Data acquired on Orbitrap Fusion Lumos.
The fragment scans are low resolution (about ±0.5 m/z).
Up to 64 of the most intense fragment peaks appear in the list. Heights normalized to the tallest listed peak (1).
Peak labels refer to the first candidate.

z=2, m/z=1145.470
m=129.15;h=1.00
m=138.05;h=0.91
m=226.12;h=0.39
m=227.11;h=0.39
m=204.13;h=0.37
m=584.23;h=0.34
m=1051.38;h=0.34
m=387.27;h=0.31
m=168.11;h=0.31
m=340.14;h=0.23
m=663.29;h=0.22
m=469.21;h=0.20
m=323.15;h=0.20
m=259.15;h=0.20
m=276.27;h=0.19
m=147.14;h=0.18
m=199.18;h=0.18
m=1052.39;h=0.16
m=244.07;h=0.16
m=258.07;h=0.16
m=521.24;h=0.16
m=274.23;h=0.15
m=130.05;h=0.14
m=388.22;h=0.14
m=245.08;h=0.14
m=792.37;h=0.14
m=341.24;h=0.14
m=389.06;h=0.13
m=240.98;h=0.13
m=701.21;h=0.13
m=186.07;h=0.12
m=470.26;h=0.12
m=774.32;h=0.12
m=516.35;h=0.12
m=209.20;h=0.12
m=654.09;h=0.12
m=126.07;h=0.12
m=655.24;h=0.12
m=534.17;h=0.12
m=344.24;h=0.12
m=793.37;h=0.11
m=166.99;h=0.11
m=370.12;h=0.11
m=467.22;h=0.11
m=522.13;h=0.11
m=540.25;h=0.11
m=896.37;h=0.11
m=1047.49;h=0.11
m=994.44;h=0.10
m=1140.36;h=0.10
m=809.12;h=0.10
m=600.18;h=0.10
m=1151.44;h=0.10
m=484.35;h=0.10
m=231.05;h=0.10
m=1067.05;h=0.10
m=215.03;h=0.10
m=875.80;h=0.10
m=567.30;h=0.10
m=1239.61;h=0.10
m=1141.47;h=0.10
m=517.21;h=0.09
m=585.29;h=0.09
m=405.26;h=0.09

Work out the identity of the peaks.
y1-H2O: 129.15
y1: 147.14
b2: 199.18
y2-NH3: 259.15
y2: 276.27
y3: 405.26
y4: 534.17
b5-NH3: 540.25
y5: 663.29
y6-H2O: 774.32
y6: 792.37
b8: 896.37
y8: 994.44
y9: 1051.38
y9 M+1: 1052.39
b10: 1140.36
b11: 1239.61

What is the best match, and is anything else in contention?
[-18.0106]-ESDDKPEIEDVGSDEEEEEK
Estimated confidence: 99%